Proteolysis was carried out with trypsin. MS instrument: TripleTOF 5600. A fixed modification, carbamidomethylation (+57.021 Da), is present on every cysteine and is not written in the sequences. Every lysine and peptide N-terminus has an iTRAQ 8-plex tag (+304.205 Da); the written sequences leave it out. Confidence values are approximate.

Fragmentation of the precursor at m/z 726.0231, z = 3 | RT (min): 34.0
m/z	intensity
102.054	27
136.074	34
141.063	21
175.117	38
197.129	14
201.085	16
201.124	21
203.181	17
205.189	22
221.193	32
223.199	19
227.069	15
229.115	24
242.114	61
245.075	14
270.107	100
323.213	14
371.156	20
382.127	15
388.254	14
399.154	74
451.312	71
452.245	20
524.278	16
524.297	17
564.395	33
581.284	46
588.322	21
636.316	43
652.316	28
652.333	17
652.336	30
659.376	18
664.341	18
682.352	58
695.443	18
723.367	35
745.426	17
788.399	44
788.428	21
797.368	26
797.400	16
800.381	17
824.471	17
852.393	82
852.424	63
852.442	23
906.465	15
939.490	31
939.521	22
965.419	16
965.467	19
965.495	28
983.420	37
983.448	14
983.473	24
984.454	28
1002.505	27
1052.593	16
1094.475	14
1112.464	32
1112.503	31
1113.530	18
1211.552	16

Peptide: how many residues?
Residue count: 17.

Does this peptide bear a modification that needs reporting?
Yes. Modification(s): oxidation on M1.

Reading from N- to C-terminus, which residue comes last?
Arginine (R)

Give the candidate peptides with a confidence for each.
M[Oxidation]EAAEIVEGEDSAYSVR [0.99]

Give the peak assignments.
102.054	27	imm E
136.074	34	imm Y
141.063	21	unknown
175.117	38	y1
197.129	14	unknown
201.085	16	unknown
201.124	21	unknown
203.181	17	unknown
205.189	22	unknown
221.193	32	unknown
223.199	19	unknown
227.069	15	unknown
229.115	24	unknown
242.114	61	unknown
245.075	14	unknown
270.107	100	unknown
323.213	14	unknown
371.156	20	unknown
382.127	15	unknown
388.254	14	unknown
399.154	74	unknown
451.312	71	unknown
452.245	20	b1
524.278	16	y4
524.297	17	unknown
564.395	33	unknown
581.284	46	b2
588.322	21	unknown
636.316	43	unknown
652.316	28	unknown
652.333	17	b3
652.336	30	unknown
659.376	18	unknown
664.341	18	y6-H2O
682.352	58	y6
695.443	18	unknown
723.367	35	b4
745.426	17	unknown
788.399	44	unknown
788.428	21	unknown
797.368	26	y7
797.400	16	unknown
800.381	17	unknown
824.471	17	unknown
852.393	82	b5
852.424	63	unknown
852.442	23	unknown
906.465	15	unknown
939.490	31	unknown
939.521	22	unknown
965.419	16	y9-H2O
965.467	19	unknown
965.495	28	b6
983.420	37	unknown
983.448	14	y9
983.473	24	unknown
984.454	28	unknown
1002.505	27	unknown
1052.593	16	unknown
1094.475	14	y10-H2O
1112.464	32	unknown
1112.503	31	y10
1113.530	18	unknown
1211.552	16	y11

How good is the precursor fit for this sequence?
By calculation the m/z is 726.0176, which means an error of +7.6 ppm.